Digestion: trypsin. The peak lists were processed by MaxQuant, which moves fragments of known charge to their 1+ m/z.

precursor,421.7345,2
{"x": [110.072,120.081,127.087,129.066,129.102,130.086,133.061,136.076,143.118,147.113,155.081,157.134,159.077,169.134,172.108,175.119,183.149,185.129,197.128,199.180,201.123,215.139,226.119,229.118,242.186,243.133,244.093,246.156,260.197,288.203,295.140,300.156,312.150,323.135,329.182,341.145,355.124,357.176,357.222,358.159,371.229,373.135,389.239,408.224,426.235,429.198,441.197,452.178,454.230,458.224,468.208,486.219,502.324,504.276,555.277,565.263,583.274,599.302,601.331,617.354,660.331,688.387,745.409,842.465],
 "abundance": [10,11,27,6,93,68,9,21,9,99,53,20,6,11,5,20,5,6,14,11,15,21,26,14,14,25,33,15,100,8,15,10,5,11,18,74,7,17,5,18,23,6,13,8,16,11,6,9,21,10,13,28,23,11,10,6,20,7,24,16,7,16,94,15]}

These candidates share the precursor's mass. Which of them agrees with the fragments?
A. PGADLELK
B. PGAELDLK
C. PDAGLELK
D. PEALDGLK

Answer: A
Ion matches (b and y): 12 for A, 8 for B, 8 for C and 4 for D.

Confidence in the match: secure, 99%
Fragment ions:
mz,ion
147.113,y1
260.197,y2
389.239,y3
502.324,y4
617.354,y5
688.387,y6
745.409,y7
155.081,b2
226.119,b3
341.145,b4
454.230,b5
583.274,b6
129.102,y1-H2O
130.086,y1-NH3
242.186,y2-H2O
371.229,y3-H2O
323.135,b4-H2O
565.263,b6-H2O
127.087,a2
426.235,a5
555.277,a6
842.465,precursor
129.066,int(GA)
201.123,int(DL-CO)
215.139,int(LE-CO)
229.118,int(DL)
243.133,int(LE)
244.093,int(GAD)
300.156,int(ADL)
357.176,int(GADL)
358.159,int(DLE)
429.198,int(ADLE)